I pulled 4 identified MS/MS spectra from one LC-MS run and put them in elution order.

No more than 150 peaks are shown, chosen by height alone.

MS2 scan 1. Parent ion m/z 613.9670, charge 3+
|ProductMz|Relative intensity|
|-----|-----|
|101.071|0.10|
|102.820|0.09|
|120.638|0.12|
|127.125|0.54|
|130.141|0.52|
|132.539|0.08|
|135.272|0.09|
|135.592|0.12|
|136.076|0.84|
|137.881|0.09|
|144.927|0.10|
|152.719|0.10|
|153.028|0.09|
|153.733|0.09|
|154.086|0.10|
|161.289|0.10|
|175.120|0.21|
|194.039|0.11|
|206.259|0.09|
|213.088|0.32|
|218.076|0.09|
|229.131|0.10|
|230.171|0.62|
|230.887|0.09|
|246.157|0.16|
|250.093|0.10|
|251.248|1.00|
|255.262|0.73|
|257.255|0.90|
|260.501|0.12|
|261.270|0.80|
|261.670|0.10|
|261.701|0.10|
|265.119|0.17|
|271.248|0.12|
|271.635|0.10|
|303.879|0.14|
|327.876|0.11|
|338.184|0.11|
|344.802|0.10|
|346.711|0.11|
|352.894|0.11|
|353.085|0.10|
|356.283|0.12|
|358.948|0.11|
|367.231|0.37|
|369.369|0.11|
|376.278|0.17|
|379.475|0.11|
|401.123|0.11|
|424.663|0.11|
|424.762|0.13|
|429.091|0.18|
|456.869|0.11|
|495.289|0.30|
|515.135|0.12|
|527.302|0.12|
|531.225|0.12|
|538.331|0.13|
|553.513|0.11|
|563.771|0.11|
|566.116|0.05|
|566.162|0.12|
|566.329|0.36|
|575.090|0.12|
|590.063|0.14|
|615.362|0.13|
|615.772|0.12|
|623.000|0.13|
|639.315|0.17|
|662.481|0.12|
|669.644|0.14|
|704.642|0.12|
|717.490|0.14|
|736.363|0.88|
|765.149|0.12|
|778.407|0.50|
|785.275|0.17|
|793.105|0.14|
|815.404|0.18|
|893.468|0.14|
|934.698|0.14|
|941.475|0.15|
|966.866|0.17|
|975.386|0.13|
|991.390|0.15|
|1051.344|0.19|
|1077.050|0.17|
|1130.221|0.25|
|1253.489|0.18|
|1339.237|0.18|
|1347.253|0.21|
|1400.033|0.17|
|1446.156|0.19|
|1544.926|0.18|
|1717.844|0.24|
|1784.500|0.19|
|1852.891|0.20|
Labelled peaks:
mz,ion
101.071,immonium Q
127.125,tag reporter
130.141,tag reporter
136.076,immonium Y
175.120,y1
229.131,y2-NH3
230.171,cleaved tag
246.157,y2
367.231,b1
495.289,b2
538.331,a3
566.329,b3
639.315,y5
736.363,y6
778.407,b5
941.475,b6
Best candidate: [TMT6plex]-HQAPDYYPTYEAR - confident

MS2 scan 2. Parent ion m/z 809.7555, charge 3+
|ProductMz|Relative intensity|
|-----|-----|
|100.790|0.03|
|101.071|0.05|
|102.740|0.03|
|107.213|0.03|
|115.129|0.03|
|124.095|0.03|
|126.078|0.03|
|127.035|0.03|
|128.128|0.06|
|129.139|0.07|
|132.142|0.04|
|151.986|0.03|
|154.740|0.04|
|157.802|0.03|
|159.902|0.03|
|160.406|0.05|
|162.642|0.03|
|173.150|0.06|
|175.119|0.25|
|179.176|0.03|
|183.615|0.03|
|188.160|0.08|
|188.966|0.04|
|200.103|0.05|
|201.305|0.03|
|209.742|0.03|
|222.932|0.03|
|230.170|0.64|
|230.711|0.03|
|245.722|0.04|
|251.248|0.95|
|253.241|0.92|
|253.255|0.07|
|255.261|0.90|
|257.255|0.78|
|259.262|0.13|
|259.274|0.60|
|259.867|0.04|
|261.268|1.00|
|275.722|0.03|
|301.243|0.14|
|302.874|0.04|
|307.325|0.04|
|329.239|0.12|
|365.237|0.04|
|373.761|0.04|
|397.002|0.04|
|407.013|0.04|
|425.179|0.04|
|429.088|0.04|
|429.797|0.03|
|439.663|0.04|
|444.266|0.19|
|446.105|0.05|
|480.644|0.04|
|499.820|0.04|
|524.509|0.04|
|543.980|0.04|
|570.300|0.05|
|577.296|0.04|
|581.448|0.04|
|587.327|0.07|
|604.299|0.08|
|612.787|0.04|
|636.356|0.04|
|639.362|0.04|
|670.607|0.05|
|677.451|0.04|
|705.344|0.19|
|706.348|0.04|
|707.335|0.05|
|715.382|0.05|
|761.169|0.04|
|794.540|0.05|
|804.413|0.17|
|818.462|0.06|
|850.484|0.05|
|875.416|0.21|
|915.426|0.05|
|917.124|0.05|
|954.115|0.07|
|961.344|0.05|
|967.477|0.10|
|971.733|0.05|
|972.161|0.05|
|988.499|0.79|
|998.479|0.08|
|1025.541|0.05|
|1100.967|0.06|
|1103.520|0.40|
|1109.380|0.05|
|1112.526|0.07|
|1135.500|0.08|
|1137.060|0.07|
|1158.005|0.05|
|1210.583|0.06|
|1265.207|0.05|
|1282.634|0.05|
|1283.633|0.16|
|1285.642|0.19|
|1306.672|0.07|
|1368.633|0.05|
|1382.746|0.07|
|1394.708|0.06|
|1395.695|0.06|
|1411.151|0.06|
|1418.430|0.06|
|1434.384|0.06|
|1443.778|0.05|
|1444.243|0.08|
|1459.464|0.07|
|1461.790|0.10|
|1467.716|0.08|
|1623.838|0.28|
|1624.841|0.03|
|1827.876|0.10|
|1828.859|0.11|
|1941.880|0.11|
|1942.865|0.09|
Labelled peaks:
mz,ion
101.071,immonium Q
128.128,tag reporter
129.139,tag reporter
175.119,y1
230.170,cleaved tag
301.243,a1
329.239,b1
444.266,b2
570.300,y5-NH3
587.327,y5
604.299,b3
636.356,int. YK[TMT6plex]D
705.344,b4
706.348,b4 M+1
715.382,y6
804.413,b5
875.416,y7
967.477,b6
988.499,y8
1103.520,y9
1623.838,y11
1624.841,y11 M+1
Best candidate: [TMT6plex]-VDC[Carbamidomethyl]TVYK[TMT6plex]DIC[Carbamidomethyl]QANQVR - confident

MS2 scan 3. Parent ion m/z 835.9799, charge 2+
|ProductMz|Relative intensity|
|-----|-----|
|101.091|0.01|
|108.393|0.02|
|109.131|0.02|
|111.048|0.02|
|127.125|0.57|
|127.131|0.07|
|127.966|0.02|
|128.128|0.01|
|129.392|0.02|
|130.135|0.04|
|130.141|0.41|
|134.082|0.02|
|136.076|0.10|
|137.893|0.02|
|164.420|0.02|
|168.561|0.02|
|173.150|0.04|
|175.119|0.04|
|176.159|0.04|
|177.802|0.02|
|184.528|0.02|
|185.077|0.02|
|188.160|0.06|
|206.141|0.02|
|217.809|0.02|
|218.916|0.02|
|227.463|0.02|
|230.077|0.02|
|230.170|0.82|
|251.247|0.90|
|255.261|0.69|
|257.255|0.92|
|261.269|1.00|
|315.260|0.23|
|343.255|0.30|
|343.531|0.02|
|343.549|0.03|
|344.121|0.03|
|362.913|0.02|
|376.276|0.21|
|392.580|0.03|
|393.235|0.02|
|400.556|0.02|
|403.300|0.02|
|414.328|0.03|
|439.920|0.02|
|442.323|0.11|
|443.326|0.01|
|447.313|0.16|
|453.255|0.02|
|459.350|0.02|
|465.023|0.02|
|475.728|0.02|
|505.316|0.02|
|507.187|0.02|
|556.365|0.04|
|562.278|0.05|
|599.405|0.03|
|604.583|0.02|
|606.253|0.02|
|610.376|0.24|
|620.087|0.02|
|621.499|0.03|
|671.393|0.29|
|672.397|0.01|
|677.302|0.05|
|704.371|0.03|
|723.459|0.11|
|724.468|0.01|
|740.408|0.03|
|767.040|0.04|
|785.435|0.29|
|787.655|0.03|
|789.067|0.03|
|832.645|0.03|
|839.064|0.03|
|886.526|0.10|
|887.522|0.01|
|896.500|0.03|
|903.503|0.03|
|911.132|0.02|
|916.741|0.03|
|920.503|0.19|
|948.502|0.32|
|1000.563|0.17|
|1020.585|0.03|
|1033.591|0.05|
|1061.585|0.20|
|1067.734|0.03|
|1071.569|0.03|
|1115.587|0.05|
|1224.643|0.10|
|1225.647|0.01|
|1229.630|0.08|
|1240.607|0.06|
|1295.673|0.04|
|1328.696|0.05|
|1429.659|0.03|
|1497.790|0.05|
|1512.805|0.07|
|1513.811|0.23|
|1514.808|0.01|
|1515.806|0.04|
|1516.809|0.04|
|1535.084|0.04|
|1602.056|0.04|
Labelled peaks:
mz,ion
127.125,tag reporter
127.131,tag reporter
128.128,tag reporter
130.135,tag reporter
130.141,tag reporter
136.076,immonium Y
230.170,cleaved tag
315.260,a1
343.255,b1
344.121,int. NDN
376.276,y1
414.328,a2
442.323,b2
443.326,b2 M+1
447.313,y2
556.365,b3
610.376,y3
671.393,b4
672.397,b4 M+1
723.459,y4
724.468,y4 M+1
785.435,b5
886.526,y5
887.522,y5 M+1
920.503,a6
948.502,b6
1000.563,y6
1033.591,a7
1061.585,b7
1115.587,y7
1224.643,b8
1225.647,b8 M+1
1229.630,y8
1295.673,b9
1328.696,y9
Best candidate: [TMT6plex]-IVNDNYLYAK[TMT6plex] - confident

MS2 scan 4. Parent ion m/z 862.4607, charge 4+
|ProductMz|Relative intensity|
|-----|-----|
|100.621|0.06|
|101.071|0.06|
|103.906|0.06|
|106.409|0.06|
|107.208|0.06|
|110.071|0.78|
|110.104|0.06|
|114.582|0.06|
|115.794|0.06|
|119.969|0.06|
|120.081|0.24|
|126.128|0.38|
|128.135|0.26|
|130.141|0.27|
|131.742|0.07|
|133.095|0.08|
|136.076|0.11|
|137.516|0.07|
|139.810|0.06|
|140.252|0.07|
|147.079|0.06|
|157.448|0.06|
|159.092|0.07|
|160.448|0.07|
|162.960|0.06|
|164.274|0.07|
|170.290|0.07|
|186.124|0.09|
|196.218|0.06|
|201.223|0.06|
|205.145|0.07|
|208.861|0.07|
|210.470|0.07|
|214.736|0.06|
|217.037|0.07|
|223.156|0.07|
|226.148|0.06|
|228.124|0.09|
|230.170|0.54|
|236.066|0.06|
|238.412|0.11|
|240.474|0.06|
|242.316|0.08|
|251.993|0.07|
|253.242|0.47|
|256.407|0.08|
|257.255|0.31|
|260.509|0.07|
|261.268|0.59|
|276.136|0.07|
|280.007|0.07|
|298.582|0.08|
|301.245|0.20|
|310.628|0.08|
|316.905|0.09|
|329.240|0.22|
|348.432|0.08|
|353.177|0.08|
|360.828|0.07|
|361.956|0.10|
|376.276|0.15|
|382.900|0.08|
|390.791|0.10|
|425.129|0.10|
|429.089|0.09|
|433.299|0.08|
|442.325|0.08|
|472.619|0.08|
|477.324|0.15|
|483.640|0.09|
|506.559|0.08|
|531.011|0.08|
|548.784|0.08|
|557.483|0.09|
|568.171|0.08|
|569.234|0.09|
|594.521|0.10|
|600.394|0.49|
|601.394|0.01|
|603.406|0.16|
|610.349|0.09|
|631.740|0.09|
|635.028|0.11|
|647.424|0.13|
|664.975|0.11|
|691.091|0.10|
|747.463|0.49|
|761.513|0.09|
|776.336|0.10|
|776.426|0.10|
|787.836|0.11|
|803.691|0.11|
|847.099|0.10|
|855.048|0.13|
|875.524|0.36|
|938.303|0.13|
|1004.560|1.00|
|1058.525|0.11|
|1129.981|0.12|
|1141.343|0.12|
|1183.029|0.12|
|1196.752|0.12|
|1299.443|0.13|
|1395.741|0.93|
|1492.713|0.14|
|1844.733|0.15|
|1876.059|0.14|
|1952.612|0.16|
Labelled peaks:
mz,ion
101.071,immonium Q
110.071,immonium H
120.081,immonium F
126.128,tag reporter
128.135,tag reporter
130.141,tag reporter
136.076,immonium Y
230.170,cleaved tag
301.245,a1
329.240,b1
376.276,y1
442.325,b2
477.324,y2
600.394,b4
601.394,b4 M+1
747.463,b5
875.524,b6
1004.560,b7
1395.741,b10
Best candidate: [TMT6plex]-VLGTFQEIYDHIQTPEEERGDLAVTK[TMT6plex] - fairly confident

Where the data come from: Species: Mytilus galloprovincialis. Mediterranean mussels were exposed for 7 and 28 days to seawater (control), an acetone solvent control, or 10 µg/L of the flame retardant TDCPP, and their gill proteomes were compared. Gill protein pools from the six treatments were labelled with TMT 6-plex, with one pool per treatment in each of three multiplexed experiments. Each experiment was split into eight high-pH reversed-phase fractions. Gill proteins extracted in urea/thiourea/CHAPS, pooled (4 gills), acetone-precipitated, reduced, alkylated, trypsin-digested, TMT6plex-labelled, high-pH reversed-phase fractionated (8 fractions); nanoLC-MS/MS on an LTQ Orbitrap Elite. Sample conditions: run type: fraction series; material: gills; mixed conditions: control, solvent control (acetone) and TDCPP 10 µg/L at 7 and 28 days; extract: high pH reversed-phase peptide fraction; fraction: fraction 5. For digestion, trypsin was used. Instrument used: LTQ Orbitrap Elite.